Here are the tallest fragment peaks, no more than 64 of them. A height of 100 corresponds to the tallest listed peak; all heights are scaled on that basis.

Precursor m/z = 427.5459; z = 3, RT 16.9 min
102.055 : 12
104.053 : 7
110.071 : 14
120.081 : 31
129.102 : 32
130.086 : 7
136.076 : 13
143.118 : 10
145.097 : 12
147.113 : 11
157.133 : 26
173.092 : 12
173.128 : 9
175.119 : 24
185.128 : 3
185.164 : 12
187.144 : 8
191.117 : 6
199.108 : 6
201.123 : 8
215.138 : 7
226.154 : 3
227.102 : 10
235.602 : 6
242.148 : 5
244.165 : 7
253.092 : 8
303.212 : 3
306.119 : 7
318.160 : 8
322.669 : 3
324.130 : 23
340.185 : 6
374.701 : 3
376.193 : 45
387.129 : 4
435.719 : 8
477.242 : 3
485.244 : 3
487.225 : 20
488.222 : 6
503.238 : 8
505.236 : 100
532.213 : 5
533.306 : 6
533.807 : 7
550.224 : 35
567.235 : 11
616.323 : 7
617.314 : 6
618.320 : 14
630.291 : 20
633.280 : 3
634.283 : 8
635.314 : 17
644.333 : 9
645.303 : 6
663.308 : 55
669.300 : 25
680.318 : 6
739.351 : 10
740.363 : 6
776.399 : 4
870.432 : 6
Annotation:
y1: 175.119
y3: 376.193
y4: 505.236
y5: 618.320
b3: 324.130
b5: 550.224
b6: 663.308
b7: 776.399
y4-H2O: 487.225
b3-H2O: 306.119
b5-H2O: 532.213
b6-H2O: 645.303
a6: 635.314
internal PE-CO: 199.108
internal PE: 227.102
internal DH: 253.092
internal PEL: 340.185
internal HPEL: 477.242
immonium E: 102.055
immonium H: 110.071
Ranking:
1. ADHPELIESNR - high, 99%
Mass error: +0.2 ppm
Share of listed intensity explained: 50%
Protein: protein-L-isoaspartate(D-aspartate) O-methyltransferase (NEZAVI_LOCUS12806, A0A9P0HMJ4)
Organism: Nezara viridula
Order not shown by the fragments: A1-H3, P4-E5, S9-N10

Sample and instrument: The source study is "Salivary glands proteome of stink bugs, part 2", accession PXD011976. The material is from Nezara viridula. Recorded for this sample: material: salivary glands; sex and stage: mature female; extract: soluble protein extract, trypsin digest. Proteins were proteolysed with trypsin. The mass spectrometer was Q Exactive Plus.